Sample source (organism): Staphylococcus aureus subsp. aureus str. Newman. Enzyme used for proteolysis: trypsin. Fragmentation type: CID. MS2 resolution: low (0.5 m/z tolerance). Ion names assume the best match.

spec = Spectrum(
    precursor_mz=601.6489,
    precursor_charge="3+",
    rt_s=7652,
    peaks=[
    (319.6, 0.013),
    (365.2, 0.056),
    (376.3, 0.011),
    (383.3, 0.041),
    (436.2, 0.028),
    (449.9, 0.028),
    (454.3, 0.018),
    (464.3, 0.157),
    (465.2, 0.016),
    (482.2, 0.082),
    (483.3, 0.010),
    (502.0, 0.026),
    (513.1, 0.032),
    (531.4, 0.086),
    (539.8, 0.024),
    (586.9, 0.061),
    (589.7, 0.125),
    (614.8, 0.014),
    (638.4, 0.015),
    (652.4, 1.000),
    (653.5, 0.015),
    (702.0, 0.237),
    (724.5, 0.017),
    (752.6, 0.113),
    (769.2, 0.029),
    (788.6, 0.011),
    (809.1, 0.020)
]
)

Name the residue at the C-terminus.
It is arginine (R).

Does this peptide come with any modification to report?
Modified: yes (a heavy SILAC label on R16).

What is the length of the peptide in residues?
Number of residues: 16.

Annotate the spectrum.
449.9 y8++ | 531.4 y9++ | 652.4 y11++ | 702.0 y12++ | 752.6 y13++ | 502.0 y13+++ | 809.1 y14++ | 539.8 y14+++ | 586.9 y10-H2O++ | 383.3 b4-H2O+ | 482.2 b5-H2O+ | 483.3 b5-H2O+ M+1

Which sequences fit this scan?
EGLTVLEYFISTHGAR(+10.01) (99%)

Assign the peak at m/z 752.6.
m/z 752.6 is y13++: the last 13 residues (TVLEYFISTHGAR), charge 2+.

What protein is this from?
DNA-directed RNA polymerase subunit beta' (rpoC, P0C1T4), residues 773 to 788 (other genes whose proteins hold it: 1).